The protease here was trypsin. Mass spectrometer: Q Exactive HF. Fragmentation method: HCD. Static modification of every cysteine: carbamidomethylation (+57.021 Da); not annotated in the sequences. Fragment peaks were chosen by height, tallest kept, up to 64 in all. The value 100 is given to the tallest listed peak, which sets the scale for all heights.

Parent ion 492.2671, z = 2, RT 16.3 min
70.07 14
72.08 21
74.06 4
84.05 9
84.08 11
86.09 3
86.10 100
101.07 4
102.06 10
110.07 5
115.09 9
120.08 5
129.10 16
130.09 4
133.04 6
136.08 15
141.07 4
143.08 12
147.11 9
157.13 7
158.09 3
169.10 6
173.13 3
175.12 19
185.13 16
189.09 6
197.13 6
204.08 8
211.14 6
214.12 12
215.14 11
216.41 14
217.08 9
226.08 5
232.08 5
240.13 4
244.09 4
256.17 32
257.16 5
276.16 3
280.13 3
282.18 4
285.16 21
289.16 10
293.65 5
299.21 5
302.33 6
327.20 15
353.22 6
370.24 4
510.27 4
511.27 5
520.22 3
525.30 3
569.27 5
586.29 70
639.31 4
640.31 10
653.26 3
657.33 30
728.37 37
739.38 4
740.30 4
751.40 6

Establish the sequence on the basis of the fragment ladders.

Precursor m/z = 492.2671, charge = 2+, neutral mass = 982.520 Da.

y ladder (C-terminus first), start = water + proton (19.018):
y1 175.12: +156.10 = R
y2 289.16: +114.04 = N
y? 586.29: +297.13 = a gap (residues unknown)
y? 657.33: +71.04 = A
y? 728.37: +71.04 = A
MH+ - last y ion: 255.16 = a gap that fits R + V (order open)

The b-ion series, read from the N-terminus, with a start of 1.007 (one proton):
b2 143.08: +142.07 = a gap consistent with A + A
b3 256.17: +113.09 = L/I
b4 327.20: +71.03 = A

Sequence with mass gaps: {142.07}LAA{297.13}NR. Read L as L or I.

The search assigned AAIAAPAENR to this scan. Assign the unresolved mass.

142.07 = AA (calculated 142.074)
297.13 = PAE (calculated 297.132)
Its calculated mass is 982.520 Da, and the precursor gives 982.520.

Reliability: 99%
Fragment ions:
70.07,immonium P
84.05,immonium E-H2O
86.10,immonium L/I
102.06,immonium E
115.09,a2
143.08,b2
157.13,int AI-CO
158.09,y1-NH3
169.10,int AP
175.12,y1
185.13,int AI
226.08,int EN-H2O
240.13,int AAP
244.09,int EN
256.17,b3
289.16,y2
293.65,y5^2+
299.21,a4
327.20,b4
353.22,int IAAP
569.27,y5-NH3
586.29,y5
657.33,y6
728.37,y7